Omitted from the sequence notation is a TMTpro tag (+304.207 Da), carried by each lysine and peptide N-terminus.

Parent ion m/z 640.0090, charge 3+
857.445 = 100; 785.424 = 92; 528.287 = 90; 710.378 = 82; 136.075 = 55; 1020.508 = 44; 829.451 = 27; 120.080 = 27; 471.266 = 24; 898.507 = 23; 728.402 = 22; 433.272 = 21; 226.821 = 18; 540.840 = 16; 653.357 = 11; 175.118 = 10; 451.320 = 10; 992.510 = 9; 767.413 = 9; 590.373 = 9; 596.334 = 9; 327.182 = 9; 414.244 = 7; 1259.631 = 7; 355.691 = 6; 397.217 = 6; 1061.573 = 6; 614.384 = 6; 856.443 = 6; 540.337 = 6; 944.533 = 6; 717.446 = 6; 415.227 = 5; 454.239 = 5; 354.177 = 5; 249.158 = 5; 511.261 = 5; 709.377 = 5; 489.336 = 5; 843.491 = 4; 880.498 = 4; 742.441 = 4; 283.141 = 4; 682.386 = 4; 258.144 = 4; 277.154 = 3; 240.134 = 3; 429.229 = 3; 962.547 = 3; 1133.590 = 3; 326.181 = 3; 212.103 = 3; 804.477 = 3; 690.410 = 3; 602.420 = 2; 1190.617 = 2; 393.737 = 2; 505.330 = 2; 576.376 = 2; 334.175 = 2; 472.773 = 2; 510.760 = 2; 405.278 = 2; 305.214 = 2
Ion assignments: 175.12 y1; 414.24 y4; 471.27 y5; 528.29 y6; 728.40 y8; 785.42 y9; 898.51 y10; 1061.57 y11; 433.27 b1; 596.33 b2; 653.36 b3; 710.38 b4; 857.45 b5; 1020.51 b6; 1133.59 b7; 1190.62 b8; 397.22 y4-NH3; 454.24 y5-NH3; 511.26 y6-NH3; 767.41 y9-H2O; 880.50 y10-H2O; 1259.63 b9-H2O; 405.28 a1; 682.39 a4; 829.45 a5; 992.51 a6; 212.10 internal GGP; 240.13 internal PAA; 249.16 internal YL-CO; 258.14 internal LGS; 277.15 internal YL; 283.14 internal GGPA; 334.18 internal YLG; 120.08 imm(F); 136.08 imm(Y); 305.21 cleaved tag
Putative peptide: QYGGFYLGSIGGPAAR, probability 0.99
Modifications: only the fixed ones; Precursor error: -0.9 ppm; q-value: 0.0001; Source protein: Fumarate hydratase class I (fumB, Q6ML67); Protein positions: 545-560; Neutral mass: 1917.005 Da; Order not shown by the fragments: S9-I10, P13-A15

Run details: The sample analysed here came from Bdellovibrio bacteriovorus HD100. Sample details: strain: HD100 and K-12 MG1655; material: cell pellet; genotype: wild type; medium: Ca/HEPES buffer. Digestion was done with trypsin. Instrument used: Orbitrap Fusion Lumos.